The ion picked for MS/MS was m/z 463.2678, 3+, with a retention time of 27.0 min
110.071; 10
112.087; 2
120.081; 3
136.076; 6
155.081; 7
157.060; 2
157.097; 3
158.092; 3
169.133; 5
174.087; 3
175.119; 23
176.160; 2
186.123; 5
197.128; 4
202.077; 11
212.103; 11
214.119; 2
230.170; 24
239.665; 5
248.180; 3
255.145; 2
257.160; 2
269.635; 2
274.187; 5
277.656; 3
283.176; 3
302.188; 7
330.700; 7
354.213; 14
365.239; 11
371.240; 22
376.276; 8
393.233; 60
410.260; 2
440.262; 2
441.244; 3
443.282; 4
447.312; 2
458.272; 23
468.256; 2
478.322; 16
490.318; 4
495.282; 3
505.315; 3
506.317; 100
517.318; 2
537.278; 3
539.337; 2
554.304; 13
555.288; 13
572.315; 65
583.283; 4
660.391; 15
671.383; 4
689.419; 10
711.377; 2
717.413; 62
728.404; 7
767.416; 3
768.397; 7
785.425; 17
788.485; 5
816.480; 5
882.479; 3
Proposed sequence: (tmt)-YIPGGVNSPVR (99%)
Modifications: a TMT 6/10/11-plex tag on the N-terminus
Elemental formula: C60[13C]4H103N16[15N]O17
Error: -0.5 ppm
Share of listed intensity explained: 85%
Neutral mass: 1386.782 Da
Stretches of unproven order: none
Identified fragments: 112.087 imm. R-NH3 | 136.076 imm. Y | 155.081 internal-PG | 157.097 internal-GV | 158.092 y1-NH3 | 169.133 internal-PV-CO | 175.119 y1 | 186.123 y3^2 | 197.128 internal-PV | 212.103 internal-PGG | 214.119 internal-VN | 230.170 whole tag | 257.160 y2-NH3 | 274.187 y2 | 277.656 y5-H2O^2 | 354.213 y3-NH3 | 365.239 a1 | 371.240 y3 | 393.233 b1 | 440.262 y4-H2O | 441.244 y4-NH3 | 458.272 y4 | 478.322 a2 | 506.317 b2 | 554.304 y5-H2O | 555.288 y5-NH3 | 572.315 y5 | 660.391 b4 | 671.383 y6 | 689.419 a5 | 711.377 y7-NH3 | 717.413 b5 | 728.404 y7 | 767.416 y8-H2O | 768.397 y8-NH3 | 785.425 y8 | 788.485 a6 | 816.480 b6 | 882.479 y9

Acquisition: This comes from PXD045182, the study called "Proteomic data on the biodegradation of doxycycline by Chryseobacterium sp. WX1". organism=Chryseobacterium sp. P567. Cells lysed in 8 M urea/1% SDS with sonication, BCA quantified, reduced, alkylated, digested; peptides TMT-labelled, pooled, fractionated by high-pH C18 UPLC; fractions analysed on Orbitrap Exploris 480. Enzymatic digestion was performed using trypsin. Spectra from Orbitrap Exploris 480, fragmentation method HCD.